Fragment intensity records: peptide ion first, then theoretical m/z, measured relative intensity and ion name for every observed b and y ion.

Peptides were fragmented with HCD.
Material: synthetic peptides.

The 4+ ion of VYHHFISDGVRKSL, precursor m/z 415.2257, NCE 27
[110.071,0.19] <imm(H)>|[132.102,0.22] <y1>|[219.134,0.04] <y2>|[263.139,0.06] <b2>|
[269.132,0.03] <b4++>|[330.214,0.38] <y6++>|[342.666,0.04] <b5++>|[347.229,0.01] <y3>|
[374.549,0.01] <y10+++>|[387.727,0.03] <y7++>|[399.208,0.03] <b6++>|[400.198,0.08] <b3>|
[420.235,0.20] <y11+++>|[431.243,0.28] <y8++>|[442.724,0.01] <b7++>|[465.921,0.94] <y12+++>|
[487.785,0.15] <y9++>|[500.238,0.04] <b8++>|[503.330,0.05] <y4>|[509.600,0.03] <b13+++>|
[520.276,1.00] <y13+++>|[537.257,0.07] <b4>|[561.319,0.24] <y10++>|[602.398,0.02] <y5>|
[629.849,0.78] <y11++>|[659.420,0.11] <y6>|[684.325,0.06] <b5>|[698.378,0.20] <y12++>|
[774.447,0.06] <y7>|[861.479,0.21] <y8>|[974.563,0.07] <y9>|[1121.631,0.03] <y10>

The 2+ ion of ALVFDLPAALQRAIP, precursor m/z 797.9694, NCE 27
[116.071,0.27] <y1>|[185.128,0.38] <b2>|[229.155,0.04] <y2>|[284.197,0.38] <b3>|
[431.265,0.05] <b4>|[456.293,0.03] <y4>|[468.785,0.04] <y9++>|[525.327,0.01] <y10++>|
[546.292,0.27] <b5>|[584.352,0.05] <y5>|[648.377,0.10] <b12++>|[659.376,0.20] <b6>|
[683.896,0.16] <b13++>|[697.436,0.05] <y6>|[740.438,0.02] <b14++>|[768.473,0.05] <y7>|
[827.466,0.02] <b8>|[839.510,0.05] <y8>|[898.503,0.02] <b9>|[936.562,1.00] <y9>|
[1011.587,0.01] <b10>|[1049.647,0.18] <y10>|[1164.674,0.12] <y11>|[1295.747,0.03] <b12>|
[1311.742,0.14] <y12>|[1366.784,0.08] <b13>|[1410.810,0.02] <y13>|[1479.868,0.11] <b14>

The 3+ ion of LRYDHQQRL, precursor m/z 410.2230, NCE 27
[132.102,0.01] <y1>|[270.192,0.04] <b2>|[272.664,0.04] <y4++>|[288.203,0.07] <y2>|
[341.193,0.23] <y5++>|[343.174,0.32] <b5++>|[398.707,0.03] <y6++>|[407.204,0.21] <b6++>|
[416.262,0.58] <y3>|[471.233,0.07] <b7++>|[480.238,0.08] <y7++>|[544.320,1.00] <y4>|
[548.283,0.89] <b4>|[549.284,0.23] <b8++>|[558.289,0.14] <y8++>|[681.379,0.04] <y5>|
[685.342,0.34] <b5>

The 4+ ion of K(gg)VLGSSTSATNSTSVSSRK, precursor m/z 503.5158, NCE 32
[147.113,0.15] <y1>|[239.143,0.06] <y4++>|[256.663,0.03] <b4++>|[303.214,0.02] <y2>|
[332.193,0.09] <y6++>|[342.214,0.27] <b2>|[382.717,0.08] <y7++>|[390.246,0.12] <y3>|
[394.219,0.04] <b7++>|[426.233,0.16] <y8++>|[455.298,0.14] <b3>|[477.278,0.79] <y4>|
[483.254,0.27] <y9++>|[512.319,0.14] <b4>|[533.778,0.73] <y10++>|[569.297,0.60] <y11++>|
[576.346,0.33] <y5>|[599.351,0.22] <b5>|[612.813,1.00] <y12++>|[663.378,0.80] <y6>|
[686.383,0.23] <b6>|[706.852,0.07] <y14++>|[764.426,0.38] <y7>|[778.879,0.09] <y16++>|
[787.431,0.08] <b7>|[851.458,0.28] <y8>|[965.501,0.22] <y9>|[1066.549,0.12] <y10>

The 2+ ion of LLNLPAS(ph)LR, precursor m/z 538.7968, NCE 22
[175.119,0.02] <y1>|[227.175,0.30] <b2>|[288.203,0.03] <y2>|[312.149,0.04] <y5++>|
[341.218,0.51] <b3>|[425.713,0.07] <y7++>|[454.302,0.29] <b4>|[455.201,0.02] <y3>|
[482.255,0.06] <y8++>|[526.238,0.02] <y4>|[623.291,1.00] <y5>|[736.375,0.15] <y6>|
[850.418,0.54] <y7>|[963.502,0.02] <y8>

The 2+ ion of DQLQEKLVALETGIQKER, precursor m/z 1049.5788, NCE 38
[175.119,0.17] <y1>|[244.093,1.00] <b2>|[304.162,0.04] <y2>|[357.177,0.29] <b3>|
[432.257,0.06] <y3>|[485.235,0.08] <b4>|[560.315,0.06] <y4>|[614.278,0.09] <b5>|
[673.399,0.02] <y5>|[730.421,0.08] <y6>|[742.373,0.01] <b6>|[742.943,0.01] <y13++>|
[831.468,0.20] <y7>|[855.457,0.11] <b7>|[954.525,0.02] <b8>|[960.511,0.15] <y8>|
[1073.595,0.18] <y9>|[1144.632,0.47] <y10>|[1243.700,0.31] <y11>|[1356.785,0.23] <y12>|
[1484.880,0.05] <y13>

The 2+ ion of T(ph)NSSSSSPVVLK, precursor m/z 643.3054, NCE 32
[147.113,0.81] <y1>|[260.197,0.97] <y2>|[359.265,0.43] <y3>|[555.386,0.49] <y5>|
[642.419,0.40] <y6>|[729.451,0.68] <y7>|[816.483,1.00] <y8>|[903.515,0.90] <y9>|
[990.547,0.38] <y10>

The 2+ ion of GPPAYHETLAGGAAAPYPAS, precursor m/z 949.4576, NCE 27
[274.140,1.00] <y3>|[437.203,0.06] <y4>|[534.256,0.40] <y5>|[576.278,0.01] <b12++>|
[605.293,0.10] <y6>|[611.796,0.05] <b13++>|[623.294,0.02] <b6>|[647.315,0.08] <b14++>|
[676.330,0.01] <y7>|[682.833,0.07] <b15++>|[731.360,0.04] <b16++>|[752.336,0.03] <b7>|
[812.891,0.04] <b17++>|[853.384,0.02] <b8>|[861.410,0.03] <y10>|[896.936,0.02] <b19++>|
[966.468,0.06] <b9>|[1037.505,0.08] <b10>|[1094.526,0.03] <b11>|[1151.548,0.03] <b12>|
[1222.585,0.07] <b13>|[1293.622,0.13] <b14>|[1364.659,0.46] <b15>|[1624.775,0.16] <b17>

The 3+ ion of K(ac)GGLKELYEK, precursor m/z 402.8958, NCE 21
[147.113,0.18] <y1>|[220.113,0.01] <y3++>|[228.134,0.06] <b2>|[263.671,0.08] <b5++>|
[276.155,0.07] <y2>|[285.156,0.18] <b3>|[328.192,0.21] <b6++>|[341.176,0.01] <y5++>|
[384.734,0.13] <b7++>|[398.240,0.20] <b4>|[405.224,0.09] <y6++>|[439.219,0.31] <y3>|
[466.266,0.06] <b8++>|[490.277,0.19] <y8++>|[518.787,1.00] <y9++>|[526.335,0.06] <b5>|
[530.787,0.07] <b9++>|[552.303,0.26] <y4>|[655.377,0.11] <b6>|[681.345,0.28] <y5>|
[768.461,0.10] <b7>|[809.440,0.02] <y6>|[931.525,0.06] <b8>

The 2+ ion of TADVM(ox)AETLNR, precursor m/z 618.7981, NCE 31
[173.092,0.37] <b2>|[175.119,0.08] <y1>|[288.119,1.00] <b3>|[289.162,0.12] <y2>|
[387.187,0.17] <b4>|[402.246,0.11] <y3>|[425.708,0.22] <y7++>|[475.242,0.14] <y8++>|
[503.294,0.32] <y4>|[532.756,0.03] <y9++>|[534.223,0.07] <b5>|[568.274,0.02] <y10++>|
[605.260,0.03] <b6>|[632.336,0.37] <y5>|[703.373,0.84] <y6>|[734.303,0.01] <b7>|
[850.409,0.71] <y7>|[949.477,0.16] <y8>|[1064.504,0.28] <y9>|[1135.541,0.02] <y10>

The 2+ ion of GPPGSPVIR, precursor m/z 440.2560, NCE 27
[155.081,0.27] <b2>|[175.119,0.01] <y1>|[252.134,0.02] <b3>|[288.203,0.03] <y2>|
[363.219,0.07] <y7++>|[396.188,0.01] <b5>|[411.745,0.07] <y8++>|[484.324,0.05] <y4>|
[571.356,0.03] <y5>|[628.378,0.12] <y6>|[725.430,1.00] <y7>

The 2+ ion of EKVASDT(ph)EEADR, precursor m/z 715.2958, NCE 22
[175.119,0.39] <y1>|[258.145,0.26] <b2>|[357.213,0.72] <b3>|[361.183,0.26] <y3>|
[428.250,0.31] <b4>|[490.226,0.14] <y4>|[619.268,0.35] <y5>|[630.309,0.34] <b6>|
[650.774,0.34] <y11++>|[800.282,0.31] <y6>|[811.323,0.15] <b7>|[915.309,0.20] <y7>|
[1002.341,0.65] <y8>|[1069.409,0.14] <b9>|[1073.378,1.00] <y9>|[1172.447,0.74] <y10>|
[1255.473,0.26] <b11>

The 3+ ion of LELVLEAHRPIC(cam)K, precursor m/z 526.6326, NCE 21
[243.134,0.37] <b2>|[356.218,0.07] <b3>|[441.242,0.02] <y7++>|[455.286,0.03] <b4>|
[505.764,0.05] <y8++>|[517.280,0.01] <y4>|[531.309,0.01] <b9++>|[562.306,0.22] <y9++>|
[611.840,0.27] <y10++>|[668.382,1.00] <y11++>|[732.903,0.17] <y12++>